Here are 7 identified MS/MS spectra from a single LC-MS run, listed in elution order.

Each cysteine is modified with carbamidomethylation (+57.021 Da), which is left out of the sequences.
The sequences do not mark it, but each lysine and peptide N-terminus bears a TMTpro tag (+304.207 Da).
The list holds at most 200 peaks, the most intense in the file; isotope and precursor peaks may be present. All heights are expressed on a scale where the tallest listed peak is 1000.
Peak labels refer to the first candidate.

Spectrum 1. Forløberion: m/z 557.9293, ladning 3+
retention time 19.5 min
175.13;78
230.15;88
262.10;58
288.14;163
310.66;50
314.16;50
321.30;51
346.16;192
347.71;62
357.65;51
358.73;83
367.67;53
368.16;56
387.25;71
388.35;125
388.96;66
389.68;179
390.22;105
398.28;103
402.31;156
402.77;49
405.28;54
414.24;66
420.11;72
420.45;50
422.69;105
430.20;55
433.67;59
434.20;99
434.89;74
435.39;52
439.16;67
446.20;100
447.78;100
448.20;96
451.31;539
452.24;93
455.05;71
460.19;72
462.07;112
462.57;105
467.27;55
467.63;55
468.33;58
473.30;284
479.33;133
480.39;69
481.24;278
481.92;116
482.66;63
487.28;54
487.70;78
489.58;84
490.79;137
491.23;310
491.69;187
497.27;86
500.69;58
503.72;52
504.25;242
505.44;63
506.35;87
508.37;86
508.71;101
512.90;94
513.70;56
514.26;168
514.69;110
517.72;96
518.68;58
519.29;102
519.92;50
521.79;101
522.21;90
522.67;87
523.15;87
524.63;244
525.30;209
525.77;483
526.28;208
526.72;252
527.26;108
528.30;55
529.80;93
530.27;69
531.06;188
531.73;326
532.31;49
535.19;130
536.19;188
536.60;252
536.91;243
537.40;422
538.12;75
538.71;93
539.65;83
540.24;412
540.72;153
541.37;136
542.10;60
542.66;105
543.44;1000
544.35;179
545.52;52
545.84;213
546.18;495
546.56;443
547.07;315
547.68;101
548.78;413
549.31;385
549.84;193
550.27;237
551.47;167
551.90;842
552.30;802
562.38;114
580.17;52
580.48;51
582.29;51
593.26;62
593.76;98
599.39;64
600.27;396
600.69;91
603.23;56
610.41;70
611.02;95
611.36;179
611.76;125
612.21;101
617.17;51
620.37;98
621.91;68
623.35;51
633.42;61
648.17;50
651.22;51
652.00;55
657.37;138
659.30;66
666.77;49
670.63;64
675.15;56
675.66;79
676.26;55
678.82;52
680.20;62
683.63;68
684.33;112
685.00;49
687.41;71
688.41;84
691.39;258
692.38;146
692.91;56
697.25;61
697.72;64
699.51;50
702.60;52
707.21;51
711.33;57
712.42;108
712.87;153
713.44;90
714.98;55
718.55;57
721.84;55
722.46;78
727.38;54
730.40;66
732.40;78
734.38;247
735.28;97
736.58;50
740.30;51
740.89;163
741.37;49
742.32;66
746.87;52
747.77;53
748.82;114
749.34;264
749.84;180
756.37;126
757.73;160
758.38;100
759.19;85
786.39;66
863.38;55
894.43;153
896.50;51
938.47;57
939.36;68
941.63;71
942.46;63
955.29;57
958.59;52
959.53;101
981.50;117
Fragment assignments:
y1 +R: 175.13
y2 +I: 288.14
y3 +N: 402.31
y4 +A: 473.30
y5 +M[Oxidation]: 620.37
y6 +N: 734.38
y7 +C: 894.43
y7++: 447.78
y8 +S: 981.50
y8++: 491.23
b1 +E: 434.20
b2 +Q: 562.38
b3 +E: 691.39
b5 +SC: 938.47
b7++ +NM[Oxidation]: 600.27
b10++ +ANI: 749.34
prec-H2O+++: 551.90
b3 iso1: 692.38
y6 iso1: 735.28
Sequence: EQESCNM[Oxidation]ANIR
Estimated probability: 99%
Elemental formula: C59[13C]7H111N19[15N]2O25S2 | Mass error: -1.0 ppm | Cleavages seen: 10 of 10 | Precursor neutral mass: 1670.766 Da

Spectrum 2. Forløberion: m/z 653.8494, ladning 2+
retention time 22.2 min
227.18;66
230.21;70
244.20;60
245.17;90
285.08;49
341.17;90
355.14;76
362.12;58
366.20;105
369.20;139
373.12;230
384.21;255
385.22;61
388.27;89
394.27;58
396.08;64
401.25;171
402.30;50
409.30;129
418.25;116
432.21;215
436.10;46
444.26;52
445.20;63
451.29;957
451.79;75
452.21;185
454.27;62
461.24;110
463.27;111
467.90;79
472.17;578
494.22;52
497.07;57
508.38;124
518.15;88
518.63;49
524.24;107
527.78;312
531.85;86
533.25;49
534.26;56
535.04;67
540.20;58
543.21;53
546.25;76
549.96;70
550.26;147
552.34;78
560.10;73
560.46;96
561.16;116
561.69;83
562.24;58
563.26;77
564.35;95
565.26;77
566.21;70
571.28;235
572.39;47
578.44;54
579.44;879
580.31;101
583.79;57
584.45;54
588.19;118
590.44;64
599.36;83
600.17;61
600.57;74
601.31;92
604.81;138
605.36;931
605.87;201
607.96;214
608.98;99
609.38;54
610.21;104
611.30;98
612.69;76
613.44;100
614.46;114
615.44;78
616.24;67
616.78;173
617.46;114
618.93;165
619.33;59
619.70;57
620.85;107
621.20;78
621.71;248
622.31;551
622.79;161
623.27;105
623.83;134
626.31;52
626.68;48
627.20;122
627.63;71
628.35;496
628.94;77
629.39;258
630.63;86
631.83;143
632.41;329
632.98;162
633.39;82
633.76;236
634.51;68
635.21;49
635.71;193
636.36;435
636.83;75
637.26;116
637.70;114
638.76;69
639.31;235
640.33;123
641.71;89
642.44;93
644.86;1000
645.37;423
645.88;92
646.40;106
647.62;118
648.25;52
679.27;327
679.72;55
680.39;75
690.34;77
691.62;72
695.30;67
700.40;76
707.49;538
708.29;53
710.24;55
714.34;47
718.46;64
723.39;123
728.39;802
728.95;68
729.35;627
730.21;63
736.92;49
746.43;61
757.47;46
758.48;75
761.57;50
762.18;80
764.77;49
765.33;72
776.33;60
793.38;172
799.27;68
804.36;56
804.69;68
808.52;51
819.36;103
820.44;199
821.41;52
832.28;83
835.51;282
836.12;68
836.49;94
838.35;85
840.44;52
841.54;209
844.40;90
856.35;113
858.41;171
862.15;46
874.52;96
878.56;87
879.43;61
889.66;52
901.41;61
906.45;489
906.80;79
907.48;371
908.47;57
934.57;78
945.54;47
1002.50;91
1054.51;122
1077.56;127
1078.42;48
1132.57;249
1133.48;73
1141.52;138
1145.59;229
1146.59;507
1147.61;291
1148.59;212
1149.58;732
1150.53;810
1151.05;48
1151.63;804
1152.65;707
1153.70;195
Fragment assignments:
y3 +PER: 401.25
y5 +NL: 628.35
y7 +SE: 844.40
b1 +G: 362.12
b2 +T: 463.27
b3 +S: 550.26
b4 +E: 679.27
b5 +N: 793.38
b6 +L: 906.45
b8 +PE: 1132.57
b2-H2O: 445.20
b5-NH3: 776.33
prec-H2O++: 644.86
y3 iso1: 402.30
b8 iso1: 1133.48
Sequence: GTSENLPER
Estimated probability: 90%
Elemental formula: C48[13C]7H92N14[15N]2O20 | Mass error: -0.5 ppm | Cleavages seen: 7 of 8 | Precursor neutral mass: 1305.684 Da

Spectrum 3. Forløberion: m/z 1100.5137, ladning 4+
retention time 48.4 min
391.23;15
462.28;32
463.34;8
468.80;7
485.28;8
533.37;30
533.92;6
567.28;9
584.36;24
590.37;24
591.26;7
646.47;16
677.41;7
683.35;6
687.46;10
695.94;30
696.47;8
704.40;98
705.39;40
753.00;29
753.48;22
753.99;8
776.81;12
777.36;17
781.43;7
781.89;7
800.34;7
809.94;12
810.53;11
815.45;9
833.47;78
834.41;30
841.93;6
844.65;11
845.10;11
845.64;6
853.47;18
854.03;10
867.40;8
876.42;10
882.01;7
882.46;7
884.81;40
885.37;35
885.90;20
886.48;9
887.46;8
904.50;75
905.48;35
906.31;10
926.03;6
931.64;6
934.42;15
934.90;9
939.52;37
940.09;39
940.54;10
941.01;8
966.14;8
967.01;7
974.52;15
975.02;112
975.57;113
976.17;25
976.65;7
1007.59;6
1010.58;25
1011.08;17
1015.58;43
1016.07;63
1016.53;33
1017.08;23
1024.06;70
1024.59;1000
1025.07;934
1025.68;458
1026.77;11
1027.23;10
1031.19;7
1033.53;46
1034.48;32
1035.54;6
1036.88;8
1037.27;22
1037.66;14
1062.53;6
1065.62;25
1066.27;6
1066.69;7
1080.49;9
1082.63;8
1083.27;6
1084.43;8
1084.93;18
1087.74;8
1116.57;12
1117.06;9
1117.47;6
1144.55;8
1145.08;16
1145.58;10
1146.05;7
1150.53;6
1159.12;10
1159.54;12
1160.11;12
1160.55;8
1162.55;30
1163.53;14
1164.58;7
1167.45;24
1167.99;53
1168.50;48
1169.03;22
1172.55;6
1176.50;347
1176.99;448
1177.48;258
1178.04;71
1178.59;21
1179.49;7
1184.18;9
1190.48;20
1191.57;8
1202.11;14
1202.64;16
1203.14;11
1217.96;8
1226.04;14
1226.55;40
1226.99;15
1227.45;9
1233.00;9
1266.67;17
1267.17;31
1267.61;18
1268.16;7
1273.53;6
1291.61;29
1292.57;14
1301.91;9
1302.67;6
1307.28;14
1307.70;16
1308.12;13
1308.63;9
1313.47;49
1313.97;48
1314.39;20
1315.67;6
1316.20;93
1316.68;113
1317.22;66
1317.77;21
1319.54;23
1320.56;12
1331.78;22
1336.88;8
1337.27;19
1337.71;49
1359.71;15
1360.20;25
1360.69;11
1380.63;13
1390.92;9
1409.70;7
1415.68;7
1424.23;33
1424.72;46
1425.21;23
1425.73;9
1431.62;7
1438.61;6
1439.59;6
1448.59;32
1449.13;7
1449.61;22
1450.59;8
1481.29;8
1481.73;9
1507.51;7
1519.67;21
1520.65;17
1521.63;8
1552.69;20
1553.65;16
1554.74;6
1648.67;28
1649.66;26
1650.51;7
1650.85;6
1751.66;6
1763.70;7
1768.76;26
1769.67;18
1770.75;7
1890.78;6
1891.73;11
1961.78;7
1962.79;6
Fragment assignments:
y4: 462.28
y5 +Q: 590.37
y6 +N: 704.40
y7 +E: 833.47
y8 +A: 904.50
y9 +E: 1033.53
y10 +E: 1162.55
y11 +E: 1291.61
y15: 1768.76
y21++: 1176.50
b4: 1065.62
b4++: 533.37
b7++ +PEV: 695.94
b8++ +N: 753.00
b13++: 939.52
b14++ +A: 975.02
b15++ +V: 1024.59
b21++: 1316.20
b23++ +SE: 1424.23
y4 iso1: 463.34
y5 iso1: 591.26
y6 iso1: 705.39
y7 iso1: 834.41
y8 iso1: 905.48
y9 iso1: 1034.48
y10 iso1: 1163.53
y11 iso1: 1292.57
y15 iso1: 1769.67
Sequence: AKQEPEVNGGSGDAVPSGNEVSENM[Oxidation]EEEAENQAESR
Estimated probability: 99%
Elemental formula: C165[13C]14H286N48[15N]4O74S | Mass error: -0.7 ppm | Cleavages seen: 16 of 35 | Precursor neutral mass: 4398.026 Da

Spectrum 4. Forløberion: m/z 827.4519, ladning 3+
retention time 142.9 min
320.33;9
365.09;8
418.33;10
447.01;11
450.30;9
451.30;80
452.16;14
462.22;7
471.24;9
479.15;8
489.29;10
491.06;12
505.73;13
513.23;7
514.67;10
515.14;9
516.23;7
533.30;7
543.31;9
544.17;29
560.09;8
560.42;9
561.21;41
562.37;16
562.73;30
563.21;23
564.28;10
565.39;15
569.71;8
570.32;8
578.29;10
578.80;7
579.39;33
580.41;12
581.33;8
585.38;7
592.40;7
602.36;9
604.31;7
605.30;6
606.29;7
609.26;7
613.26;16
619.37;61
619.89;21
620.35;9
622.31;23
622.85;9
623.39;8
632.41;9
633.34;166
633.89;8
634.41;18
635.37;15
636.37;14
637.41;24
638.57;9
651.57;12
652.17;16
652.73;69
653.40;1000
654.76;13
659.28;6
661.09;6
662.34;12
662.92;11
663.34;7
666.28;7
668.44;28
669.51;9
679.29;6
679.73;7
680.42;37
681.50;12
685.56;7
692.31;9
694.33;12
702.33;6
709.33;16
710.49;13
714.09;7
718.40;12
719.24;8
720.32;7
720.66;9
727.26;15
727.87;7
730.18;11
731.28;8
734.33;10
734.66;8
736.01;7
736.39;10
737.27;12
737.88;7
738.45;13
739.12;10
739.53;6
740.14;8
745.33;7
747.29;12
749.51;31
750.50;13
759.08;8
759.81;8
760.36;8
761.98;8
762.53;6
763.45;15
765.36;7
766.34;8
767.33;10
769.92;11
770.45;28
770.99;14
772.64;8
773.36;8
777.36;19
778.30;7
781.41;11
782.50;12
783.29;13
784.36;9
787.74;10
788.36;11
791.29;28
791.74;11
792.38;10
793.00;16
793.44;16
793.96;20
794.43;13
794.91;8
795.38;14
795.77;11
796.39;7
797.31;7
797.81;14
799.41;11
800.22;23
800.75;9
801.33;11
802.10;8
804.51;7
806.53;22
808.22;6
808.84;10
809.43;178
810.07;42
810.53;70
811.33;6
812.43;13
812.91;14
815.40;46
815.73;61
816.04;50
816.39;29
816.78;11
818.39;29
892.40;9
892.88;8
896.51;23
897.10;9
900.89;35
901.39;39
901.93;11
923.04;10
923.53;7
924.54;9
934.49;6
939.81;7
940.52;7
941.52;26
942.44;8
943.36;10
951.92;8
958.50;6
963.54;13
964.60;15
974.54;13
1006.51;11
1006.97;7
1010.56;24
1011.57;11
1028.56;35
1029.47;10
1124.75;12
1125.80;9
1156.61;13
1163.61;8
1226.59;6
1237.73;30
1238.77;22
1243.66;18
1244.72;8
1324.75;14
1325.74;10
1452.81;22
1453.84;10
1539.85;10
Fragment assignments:
y1 +K: 451.30
y2 +Q: 579.39
y3 +T: 680.42
y5 +NM[Oxidation]: 941.52
y6 +S: 1028.56
y8++ +SQ: 622.31
b4: 749.51
b5 +F: 896.51
b8 +NNL: 1237.73
b10 +SQ: 1452.81
b11++ +S: 770.45
b13++ +NM[Oxidation]: 900.89
y4-H2O: 809.43
b9-H2O++: 653.40
y1 iso1: 452.16
y2 iso1: 580.41
y3 iso1: 681.50
b4 iso1: 750.50
y5 iso1: 942.44
y6 iso1: 1029.47
b8 iso1: 1238.77
b10 iso1: 1453.84
Sequence: IAFIFNNLSQSNM[Oxidation]TQK
Estimated probability: 99%
Elemental formula: C98[13C]14H180N24[15N]4O32S | Mass error: -2.1 ppm | Cleavages seen: 8 of 15 | Precursor neutral mass: 2479.334 Da

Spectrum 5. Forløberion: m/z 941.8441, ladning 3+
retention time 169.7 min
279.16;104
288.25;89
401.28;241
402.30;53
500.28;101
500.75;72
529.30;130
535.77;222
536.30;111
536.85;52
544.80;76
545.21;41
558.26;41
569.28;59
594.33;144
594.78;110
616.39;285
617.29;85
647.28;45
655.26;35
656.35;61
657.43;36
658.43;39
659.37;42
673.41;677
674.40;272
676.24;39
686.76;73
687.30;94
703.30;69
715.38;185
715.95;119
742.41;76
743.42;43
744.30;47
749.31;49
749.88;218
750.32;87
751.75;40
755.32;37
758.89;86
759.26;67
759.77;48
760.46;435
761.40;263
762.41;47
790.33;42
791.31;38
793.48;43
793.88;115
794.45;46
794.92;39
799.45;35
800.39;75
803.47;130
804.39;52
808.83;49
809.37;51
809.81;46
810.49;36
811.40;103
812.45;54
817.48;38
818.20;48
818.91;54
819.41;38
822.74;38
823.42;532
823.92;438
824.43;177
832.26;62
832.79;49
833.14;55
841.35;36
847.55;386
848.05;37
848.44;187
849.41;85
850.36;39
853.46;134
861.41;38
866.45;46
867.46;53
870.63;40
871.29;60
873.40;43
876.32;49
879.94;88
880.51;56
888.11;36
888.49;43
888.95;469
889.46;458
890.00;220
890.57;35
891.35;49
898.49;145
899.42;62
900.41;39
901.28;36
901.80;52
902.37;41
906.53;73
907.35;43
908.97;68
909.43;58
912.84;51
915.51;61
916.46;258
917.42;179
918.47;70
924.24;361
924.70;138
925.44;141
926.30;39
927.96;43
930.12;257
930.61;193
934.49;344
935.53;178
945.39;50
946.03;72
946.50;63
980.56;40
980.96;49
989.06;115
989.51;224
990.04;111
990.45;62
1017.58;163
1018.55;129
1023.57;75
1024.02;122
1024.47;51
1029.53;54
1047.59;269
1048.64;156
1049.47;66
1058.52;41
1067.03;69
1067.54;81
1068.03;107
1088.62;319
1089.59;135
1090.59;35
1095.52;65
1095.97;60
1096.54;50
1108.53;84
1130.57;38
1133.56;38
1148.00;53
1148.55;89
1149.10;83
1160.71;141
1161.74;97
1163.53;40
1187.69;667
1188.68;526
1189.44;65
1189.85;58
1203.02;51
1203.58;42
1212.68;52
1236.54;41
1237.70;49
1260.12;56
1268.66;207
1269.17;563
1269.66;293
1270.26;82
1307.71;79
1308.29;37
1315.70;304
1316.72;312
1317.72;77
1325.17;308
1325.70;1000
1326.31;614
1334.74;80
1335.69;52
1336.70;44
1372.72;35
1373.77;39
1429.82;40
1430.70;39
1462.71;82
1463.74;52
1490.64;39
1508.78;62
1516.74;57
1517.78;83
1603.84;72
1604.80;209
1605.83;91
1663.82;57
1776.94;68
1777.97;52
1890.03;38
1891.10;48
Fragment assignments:
y2 +IR: 288.25
y3 +L: 401.28
y4 +Q: 529.30
y5 +S: 616.39
y6 +G: 673.41
y7 +S: 760.46
y8 +S: 847.55
y9 +S: 934.49
y10 +L: 1047.59
y11 +I: 1160.71
y12 +F: 1307.71
y15 +GGS: 1508.78
y16++ +Q: 818.91
b2 +TY: 569.28
b4 +SF: 803.47
b6 +LT: 1017.58
b7 +A: 1088.62
b8 +V: 1187.69
b9 +Q: 1315.70
b10 +G: 1372.72
b11 +G: 1429.82
b12 +S: 1516.74
b12++: 758.89
b13 +F: 1663.82
b14 +I: 1776.94
b14++: 888.95
b16++ +LS: 989.06
b20++: 1148.55
b22++ +QL: 1268.66
b23++ +I: 1325.70
y7-H2O: 742.41
b5-H2O: 898.49
b12-H2O++: 749.88
b13-H2O++: 823.42
b14-H2O++: 879.94
b5 or y9-H2O: 916.46
y3 iso1: 402.30
y5 iso1: 617.29
y6 iso1: 674.40
y7 iso1: 761.40
b4 iso1: 804.39
b5-H2O iso1: 899.42
y9 iso1: 935.53
b6 iso1: 1018.55
y10 iso1: 1048.64
b7 iso1: 1089.59
y11 iso1: 1161.74
b8 iso1: 1188.68
b11 iso1: 1430.70
b14 iso1: 1777.97
Sequence: TYSFLTAVQGGSFILSSSGSQLIR
Estimated probability: 99%
Elemental formula: C121[13C]7H204N30[15N]2O39 | Mass error: -1.2 ppm | Cleavages seen: 20 of 23 | Precursor neutral mass: 2822.510 Da

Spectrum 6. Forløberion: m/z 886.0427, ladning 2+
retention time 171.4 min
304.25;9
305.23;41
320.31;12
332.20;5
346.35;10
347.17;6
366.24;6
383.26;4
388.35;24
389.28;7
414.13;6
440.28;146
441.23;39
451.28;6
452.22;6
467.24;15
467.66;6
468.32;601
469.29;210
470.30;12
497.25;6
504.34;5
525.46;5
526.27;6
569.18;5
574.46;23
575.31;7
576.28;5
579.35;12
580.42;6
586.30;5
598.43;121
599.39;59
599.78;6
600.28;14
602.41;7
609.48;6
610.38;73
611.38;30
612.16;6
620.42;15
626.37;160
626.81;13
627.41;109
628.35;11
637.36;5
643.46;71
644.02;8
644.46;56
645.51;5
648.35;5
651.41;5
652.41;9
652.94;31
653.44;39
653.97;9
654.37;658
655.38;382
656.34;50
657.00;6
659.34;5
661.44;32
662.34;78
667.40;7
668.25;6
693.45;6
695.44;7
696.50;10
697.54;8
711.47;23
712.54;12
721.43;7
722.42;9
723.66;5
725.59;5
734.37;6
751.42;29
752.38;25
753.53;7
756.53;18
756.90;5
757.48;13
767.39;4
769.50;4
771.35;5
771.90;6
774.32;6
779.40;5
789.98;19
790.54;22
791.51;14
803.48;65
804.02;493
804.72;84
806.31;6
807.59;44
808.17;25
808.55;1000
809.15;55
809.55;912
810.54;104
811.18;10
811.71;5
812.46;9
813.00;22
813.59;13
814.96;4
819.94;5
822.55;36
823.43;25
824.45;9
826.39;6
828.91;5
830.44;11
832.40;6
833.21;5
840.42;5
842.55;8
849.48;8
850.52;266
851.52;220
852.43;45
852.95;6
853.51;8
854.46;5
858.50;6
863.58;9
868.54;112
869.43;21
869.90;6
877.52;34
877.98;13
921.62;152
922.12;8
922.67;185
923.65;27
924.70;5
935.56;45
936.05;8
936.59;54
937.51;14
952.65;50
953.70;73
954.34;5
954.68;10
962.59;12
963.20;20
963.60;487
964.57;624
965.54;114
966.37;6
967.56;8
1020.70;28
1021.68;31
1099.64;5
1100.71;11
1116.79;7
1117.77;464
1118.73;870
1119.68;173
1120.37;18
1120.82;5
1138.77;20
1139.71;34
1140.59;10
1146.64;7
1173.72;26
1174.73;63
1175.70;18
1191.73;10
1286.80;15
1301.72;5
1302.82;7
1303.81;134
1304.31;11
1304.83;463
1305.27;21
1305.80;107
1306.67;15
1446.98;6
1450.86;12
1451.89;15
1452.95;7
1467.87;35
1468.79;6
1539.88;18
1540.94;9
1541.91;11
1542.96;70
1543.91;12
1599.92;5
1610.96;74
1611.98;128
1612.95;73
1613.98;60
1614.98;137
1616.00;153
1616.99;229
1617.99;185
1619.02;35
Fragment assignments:
y2 +KF: 598.43
y3 +L: 711.47
y4 +P: 808.55
y5 +I: 921.62
y6 +V: 1020.70
y7 +P: 1117.77
y8 +W: 1303.81
b1 +Y: 468.32
b2 +W: 654.37
b3 +P: 751.42
b4 +V: 850.52
b5 +I: 963.60
b7 +PL: 1173.72
y4-H2O: 790.54
a1: 440.28
a2: 626.37
a4: 822.55
a5: 935.56
b1 iso1: 469.29
y2 iso1: 599.39
y3 iso1: 712.54
y4-H2O iso1: 791.51
Sequence: YWPVIPLKF
Estimated probability: 99%
Elemental formula: C78[13C]14H137N13[15N]4O17 | Mass error: -1.2 ppm | Cleavages seen: 7 of 8 | Precursor neutral mass: 1770.071 Da

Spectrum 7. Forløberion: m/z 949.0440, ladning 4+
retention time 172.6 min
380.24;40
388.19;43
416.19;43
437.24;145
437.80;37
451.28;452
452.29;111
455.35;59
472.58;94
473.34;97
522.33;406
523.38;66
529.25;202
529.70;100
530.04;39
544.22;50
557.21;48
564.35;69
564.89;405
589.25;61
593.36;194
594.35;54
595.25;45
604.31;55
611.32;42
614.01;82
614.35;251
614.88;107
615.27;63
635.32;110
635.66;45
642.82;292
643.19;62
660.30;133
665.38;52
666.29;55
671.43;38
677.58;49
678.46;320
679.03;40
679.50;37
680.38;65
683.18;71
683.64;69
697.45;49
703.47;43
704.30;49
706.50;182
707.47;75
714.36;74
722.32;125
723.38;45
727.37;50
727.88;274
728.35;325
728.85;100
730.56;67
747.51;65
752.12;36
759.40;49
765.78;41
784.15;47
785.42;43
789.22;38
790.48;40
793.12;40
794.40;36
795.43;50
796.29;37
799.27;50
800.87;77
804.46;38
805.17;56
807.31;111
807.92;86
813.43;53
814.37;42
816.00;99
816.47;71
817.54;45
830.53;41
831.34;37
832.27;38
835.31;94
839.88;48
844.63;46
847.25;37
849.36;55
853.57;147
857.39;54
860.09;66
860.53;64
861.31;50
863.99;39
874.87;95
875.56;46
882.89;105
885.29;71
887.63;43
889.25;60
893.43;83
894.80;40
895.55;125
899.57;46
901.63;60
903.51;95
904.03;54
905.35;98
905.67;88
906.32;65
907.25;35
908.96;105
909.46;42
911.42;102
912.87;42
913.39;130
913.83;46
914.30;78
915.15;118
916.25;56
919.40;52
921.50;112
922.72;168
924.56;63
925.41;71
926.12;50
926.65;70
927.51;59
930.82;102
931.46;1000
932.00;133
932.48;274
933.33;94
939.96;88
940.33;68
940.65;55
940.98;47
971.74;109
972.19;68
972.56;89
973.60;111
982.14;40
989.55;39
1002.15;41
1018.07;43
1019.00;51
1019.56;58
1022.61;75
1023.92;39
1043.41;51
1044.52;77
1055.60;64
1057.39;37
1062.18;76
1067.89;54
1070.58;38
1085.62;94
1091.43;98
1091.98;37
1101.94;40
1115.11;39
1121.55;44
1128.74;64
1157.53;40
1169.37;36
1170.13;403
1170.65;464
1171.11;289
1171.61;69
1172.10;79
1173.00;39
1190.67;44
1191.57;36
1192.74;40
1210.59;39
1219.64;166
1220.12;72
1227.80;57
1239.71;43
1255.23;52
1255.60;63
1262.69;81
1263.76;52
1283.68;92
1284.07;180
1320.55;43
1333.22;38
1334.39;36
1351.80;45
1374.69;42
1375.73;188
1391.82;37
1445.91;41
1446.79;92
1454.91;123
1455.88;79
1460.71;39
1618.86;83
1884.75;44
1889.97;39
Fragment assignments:
y1 +K: 451.28
y2 +A: 522.33
y3 +A: 593.36
y4 +I: 706.50
y10: 1192.74
y17++: 922.72
y21++: 1121.55
y22++ +P: 1170.13
y23++ +V: 1219.64
y25++ +GA: 1284.07
y26++ +V: 1333.22
b4: 589.25
b5 +A: 660.30
b6 +V: 759.40
b7 +G: 816.47
b8++ +G: 437.24
b10++ +AL: 529.25
b11 +A: 1128.74
b11++: 564.89
b12 +V: 1227.80
b12++: 614.35
b13++ +G: 642.82
b14++ +A: 678.46
b15 +V: 1454.91
b15++: 727.88
b19++: 932.00
y1 iso1: 452.29
y2 iso1: 523.38
y3 iso1: 594.35
y4 iso1: 707.47
b7 iso1: 817.54
b15 iso1: 1455.88
Sequence: AAAAAVGGALAVGAVPVVLSAM[Oxidation]GFTGAGIAASSIAAK
Estimated probability: 90%
Elemental formula: C157[13C]14H288N40[15N]4O49S | Mass error: +0.0 ppm | Cleavages seen: 19 of 36 | Precursor neutral mass: 3792.147 Da

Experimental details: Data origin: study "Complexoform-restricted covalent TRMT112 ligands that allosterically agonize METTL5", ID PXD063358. Species of origin: Homo sapiens. The sample: strain: Ramos; material: cells; extract: streptavidin enrichment of probe-labelled proteins (protein-directed ABPP); method: TMT multiplex, MS3, Orbitrap; multiplexed conditions: DMSO or competitors FWG-1A, FWG-1B, FWG-2A, FWG-2B (50 µM, 3 h) followed by alkyne probes FWG-3A, FWG-3B, FWG-4A, FWG-4B (10 µM, 1 h); fraction: 03. Cleavage enzyme: trypsin. The method of fragmentation was CID. Fragment masses are of low resolution, good to about 0.5 m/z.